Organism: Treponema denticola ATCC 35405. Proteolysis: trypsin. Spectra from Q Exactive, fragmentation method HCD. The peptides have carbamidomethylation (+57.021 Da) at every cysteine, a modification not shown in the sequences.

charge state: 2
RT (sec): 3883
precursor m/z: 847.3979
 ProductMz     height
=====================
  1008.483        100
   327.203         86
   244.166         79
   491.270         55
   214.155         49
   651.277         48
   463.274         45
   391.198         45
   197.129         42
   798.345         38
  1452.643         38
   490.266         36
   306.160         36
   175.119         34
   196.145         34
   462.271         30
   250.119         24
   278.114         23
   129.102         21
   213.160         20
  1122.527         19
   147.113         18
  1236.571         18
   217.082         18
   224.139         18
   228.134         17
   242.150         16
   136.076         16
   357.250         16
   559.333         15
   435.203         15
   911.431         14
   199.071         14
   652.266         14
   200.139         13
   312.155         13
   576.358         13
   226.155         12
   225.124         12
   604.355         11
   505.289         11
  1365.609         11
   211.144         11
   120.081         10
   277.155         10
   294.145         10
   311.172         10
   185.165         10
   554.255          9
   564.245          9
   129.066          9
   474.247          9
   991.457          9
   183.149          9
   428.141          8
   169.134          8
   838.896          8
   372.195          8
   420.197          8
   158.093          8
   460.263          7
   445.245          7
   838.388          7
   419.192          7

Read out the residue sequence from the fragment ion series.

Precursor neutral mass is 1692.781 Da (m/z 847.3979, charge state 2+).

The y series goes from the C-terminus, and its starting value is water plus a proton (19.018):
y1 175.119: +156.101 = R
y2 306.160: +131.041 = M
y3 435.203: +129.043 = E
y4 564.245: +129.042 = E
y5 651.277: +87.032 = S
y6 798.345: +147.068 = F
y7 911.431: +113.086 = L/I
y8 1008.483: +97.052 = P
y9 1122.527: +114.044 = N
y10 1236.571: +114.044 = N
y11 1365.609: +129.038 = E
y12 1452.643: +87.034 = S
Delta mass, final y ion to intact peptide (MH+): 241.15 = a gap consistent with L/I + Q

What the steps support is [241.15 Da]SENNPLFSEEMR; they leave the rest open. Mass does not tell L from I, so L stands for either.

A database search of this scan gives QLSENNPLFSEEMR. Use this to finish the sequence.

241.15: QL, 241.143 by calculation
The peptide's calculated mass is 1692.778 Da.

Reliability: 99%
Peaks accounted for:
120.081  immonium F
158.093  y1-NH3
175.119  y1
214.155  a2
224.139  b2-H2O
225.124  b2-NH3
242.150  b2
306.160  y2
311.172  b3-H2O
312.155  b3-NH3
435.203  y3
445.245  internal-PLFS
554.255  b5-H2O
564.245  y4
651.277  y5
798.345  y6
838.388  precursor-H2O 2+
838.896  precursor-H2O 2+ isotope
911.431  y7
991.457  y8-NH3
1008.483  y8
1122.527  y9
1236.571  y10
1365.609  y11
1452.643  y12